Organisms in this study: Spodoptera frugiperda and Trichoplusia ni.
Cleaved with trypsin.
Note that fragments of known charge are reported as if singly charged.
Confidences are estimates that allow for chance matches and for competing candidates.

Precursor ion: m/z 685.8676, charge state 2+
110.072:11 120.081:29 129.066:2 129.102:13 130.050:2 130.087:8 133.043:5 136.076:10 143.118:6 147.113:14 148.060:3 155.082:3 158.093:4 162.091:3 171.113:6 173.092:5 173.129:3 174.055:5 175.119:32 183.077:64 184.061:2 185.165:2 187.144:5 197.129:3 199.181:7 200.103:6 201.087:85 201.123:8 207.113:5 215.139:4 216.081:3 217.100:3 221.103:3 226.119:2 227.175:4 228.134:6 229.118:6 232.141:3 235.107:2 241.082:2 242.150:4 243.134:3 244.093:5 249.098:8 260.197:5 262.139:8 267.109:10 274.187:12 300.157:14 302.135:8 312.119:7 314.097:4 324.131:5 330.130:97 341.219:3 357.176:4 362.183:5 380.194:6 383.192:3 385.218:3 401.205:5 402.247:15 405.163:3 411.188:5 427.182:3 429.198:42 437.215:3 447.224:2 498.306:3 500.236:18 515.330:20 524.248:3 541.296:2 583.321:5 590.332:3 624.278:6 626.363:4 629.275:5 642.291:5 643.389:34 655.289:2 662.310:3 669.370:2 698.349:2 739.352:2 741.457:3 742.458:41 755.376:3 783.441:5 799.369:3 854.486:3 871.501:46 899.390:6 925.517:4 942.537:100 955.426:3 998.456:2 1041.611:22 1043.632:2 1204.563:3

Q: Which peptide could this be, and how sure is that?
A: [+42.0106]-SAEVAEVQLQVR
Confidence: confident, 99%

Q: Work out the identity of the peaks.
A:
- 130.05: b1
- 143.12: int. VA-CO
- 158.09: y1-NH3
- 171.11: int. VA
- 173.09: a2
- 175.12: y1
- 183.08: b2-H2O
- 201.09: b2
- 201.12: int. EV-CO
- 228.13: int. VQ
- 229.12: int. EV
- 242.15: int. QL
- 274.19: y2
- 300.16: int. AEV
- 302.14: a3
- 312.12: b3-H2O
- 330.13: b3
- 341.22: int. VQL
- 357.18: int. EVQ
- 385.22: y3-NH3
- 401.21: a4
- 402.25: y3
- 411.19: b4-H2O
- 429.20: b4
- 498.31: y4-NH3
- 500.24: b5
- 515.33: y4
- 626.36: y5-NH3
- 629.28: b6
- 643.39: y5
- 742.46: y6
- 871.50: y7
- 925.52: y8-NH3
- 942.54: y8
- 1041.61: y9

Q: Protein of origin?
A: Ribosome biogenesis protein WDR12 homolog (LOC118269166, A0A9R0D4N2, Spodoptera frugiperda), residues 2 to 13 (shared; other genes: 1).

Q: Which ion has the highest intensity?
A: At m/z 942.537: y8, corresponding to the last 8 residues (AEVQLQVR), charge 1+.

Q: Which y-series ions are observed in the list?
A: y1, y2, y3, y4, y5, y6, y7, y8 and y9.